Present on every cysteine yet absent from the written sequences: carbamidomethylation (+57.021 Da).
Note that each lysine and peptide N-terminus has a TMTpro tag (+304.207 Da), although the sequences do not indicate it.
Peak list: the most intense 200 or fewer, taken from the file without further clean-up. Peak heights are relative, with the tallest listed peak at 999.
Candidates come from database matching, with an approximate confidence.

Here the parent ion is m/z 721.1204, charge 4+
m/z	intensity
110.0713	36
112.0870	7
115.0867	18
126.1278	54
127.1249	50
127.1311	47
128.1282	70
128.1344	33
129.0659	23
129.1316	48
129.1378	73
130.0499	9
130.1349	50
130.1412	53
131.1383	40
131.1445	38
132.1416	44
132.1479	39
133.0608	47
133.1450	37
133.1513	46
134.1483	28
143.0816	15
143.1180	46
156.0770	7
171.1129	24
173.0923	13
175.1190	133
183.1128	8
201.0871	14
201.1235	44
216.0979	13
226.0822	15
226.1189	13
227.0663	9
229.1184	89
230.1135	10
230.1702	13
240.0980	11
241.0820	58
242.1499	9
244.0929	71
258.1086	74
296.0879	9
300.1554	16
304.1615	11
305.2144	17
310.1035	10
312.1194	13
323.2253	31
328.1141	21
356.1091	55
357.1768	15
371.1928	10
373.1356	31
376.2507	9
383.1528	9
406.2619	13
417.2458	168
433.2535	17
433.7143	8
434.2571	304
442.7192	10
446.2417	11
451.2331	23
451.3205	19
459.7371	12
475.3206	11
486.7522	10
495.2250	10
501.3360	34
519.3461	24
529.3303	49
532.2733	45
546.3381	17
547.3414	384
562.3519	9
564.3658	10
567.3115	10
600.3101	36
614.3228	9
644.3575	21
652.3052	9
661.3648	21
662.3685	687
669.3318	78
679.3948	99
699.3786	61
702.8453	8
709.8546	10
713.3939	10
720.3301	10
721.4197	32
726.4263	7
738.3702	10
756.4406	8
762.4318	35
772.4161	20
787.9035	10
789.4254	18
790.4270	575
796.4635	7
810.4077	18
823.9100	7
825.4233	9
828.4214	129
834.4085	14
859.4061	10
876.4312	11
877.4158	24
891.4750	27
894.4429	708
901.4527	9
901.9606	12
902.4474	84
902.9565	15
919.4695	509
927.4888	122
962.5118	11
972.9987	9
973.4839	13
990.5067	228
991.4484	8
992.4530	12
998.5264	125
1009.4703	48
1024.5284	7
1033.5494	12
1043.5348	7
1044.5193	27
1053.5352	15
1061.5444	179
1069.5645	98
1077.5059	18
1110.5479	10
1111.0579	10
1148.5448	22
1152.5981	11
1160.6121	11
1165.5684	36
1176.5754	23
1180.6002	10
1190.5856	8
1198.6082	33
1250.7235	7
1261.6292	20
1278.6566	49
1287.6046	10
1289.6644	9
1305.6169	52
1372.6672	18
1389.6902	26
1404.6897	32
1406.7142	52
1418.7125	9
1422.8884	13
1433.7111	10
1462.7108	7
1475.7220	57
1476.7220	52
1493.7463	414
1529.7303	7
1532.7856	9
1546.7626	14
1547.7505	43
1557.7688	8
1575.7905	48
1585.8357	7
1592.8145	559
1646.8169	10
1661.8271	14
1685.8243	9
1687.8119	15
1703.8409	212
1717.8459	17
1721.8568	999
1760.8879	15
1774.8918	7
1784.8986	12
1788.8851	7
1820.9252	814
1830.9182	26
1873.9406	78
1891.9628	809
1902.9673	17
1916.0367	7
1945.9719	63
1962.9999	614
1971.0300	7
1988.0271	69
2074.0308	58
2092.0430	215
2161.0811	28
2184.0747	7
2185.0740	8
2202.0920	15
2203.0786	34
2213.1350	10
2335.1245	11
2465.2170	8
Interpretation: EIDQEAAVEVSQLRDPQHDLER
Confidence: confident
Chemical formula: C115[13C]7H198N34[15N]2O44 | Mass error: -0.5 ppm | Explained intensity: 84% | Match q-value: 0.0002 | Protein: Cytochrome b-c1 complex subunit Rieske, mitochondrial (Uqcrfs1, P20788) | Protein positions: 183-204 | Observed mass: 2880.452 Da
Identified fragments: 110.0713 imm. H, 112.0870 imm. R-NH3, 115.0867 internal AA-CO, 126.1278 tag reporter, 127.1249 tag reporter, 127.1311 tag reporter, 128.1282 tag reporter, 128.1344 tag reporter, 129.1316 tag reporter, 129.1378 tag reporter, 130.1349 tag reporter, 130.1412 tag reporter, 131.1383 tag reporter, 131.1445 tag reporter, 132.1416 tag reporter, 132.1479 tag reporter, 133.1450 tag reporter, 133.1513 tag reporter, 134.1483 tag reporter, 143.0816 internal AA, 143.1180 internal AV-CO, 171.1129 internal AV, 173.0923 internal EA-CO, 175.1190 y1, 201.0871 internal EA, 201.1235 internal ID-CO, 216.0979 internal SQ, 226.1189 internal PQ, 229.1184 internal ID, 230.1135 internal QE-CO, 240.0980 internal QE-H2O, 242.1499 internal QL, 244.0929 internal DQ, 258.1086 internal QE, 300.1554 internal AVE, 304.1615 y2, 305.2144 intact tag, 357.1768 internal IDQ, 371.1928 internal EAAV, 373.1356 internal DQE, 406.2619 a1, 417.2458 y3, 434.2571 b1, 519.3461 a2, 529.3303 b2-H2O, 532.2733 y4, 547.3414 b2, 644.3575 b3-H2O, 652.3052 y5-NH3, 662.3685 b3, 669.3318 y5, 720.3301 internal PQHDLE, 738.3702 y12-H2O++, 762.4318 a4, 772.4161 b4-H2O, 787.9035 y13-H2O++, 790.4270 b4, 876.4312 y7-H2O, 877.4158 y7-NH3, 891.4750 a5, 894.4429 y7, 901.4527 b5-H2O, 901.9606 y15-H2O++, 902.4474 b5-NH3, 919.4695 b5, 962.5118 a6, 972.9987 y17-H2O++, 973.4839 b6-NH3, 990.5067 b6, 992.4530 y8-NH3, 1009.4703 y8, 1033.5494 a7, 1043.5348 b7-H2O, 1044.5193 b7-NH3, 1061.5444 b7, 1110.5479 y19++, 1111.0579 y19++ isotope, 1148.5448 y9-NH3, 1160.6121 b8, 1165.5684 y9, 1261.6292 y10-NH3, 1278.6566 y10, 1289.6644 b9, 1389.6902 y11-NH3, 1406.7142 y11, 1493.7463 y12, 1575.7905 y13-NH3, 1592.8145 y13, 1703.8409 y14-H2O, 1721.8568 y14, 1820.9252 y15, 1873.9406 y16-H2O, 1891.9628 y16, 1945.9719 y17-NH3, 1962.9999 y17, 1988.0271 b15, 2074.0308 y18-H2O, 2092.0430 y18, 2202.0920 y19-H2O, 2203.0786 y19-NH3, 2213.1350 b17, 2335.1245 y20, 2465.2170 b19

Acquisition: In terms of species, the sample is from Rattus norvegicus. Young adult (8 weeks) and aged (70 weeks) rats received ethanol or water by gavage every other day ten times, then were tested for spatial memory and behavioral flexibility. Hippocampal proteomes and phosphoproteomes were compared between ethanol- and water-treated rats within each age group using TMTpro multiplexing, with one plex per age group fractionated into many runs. Conditions of this sample: material: hippocampus; time: young adult (8 weeks old at start); tmt mix: ethanol gavage and water gavage rats; fraction: 5. The enzyme used for digestion was trypsin. Source instrument: Q Exactive HF.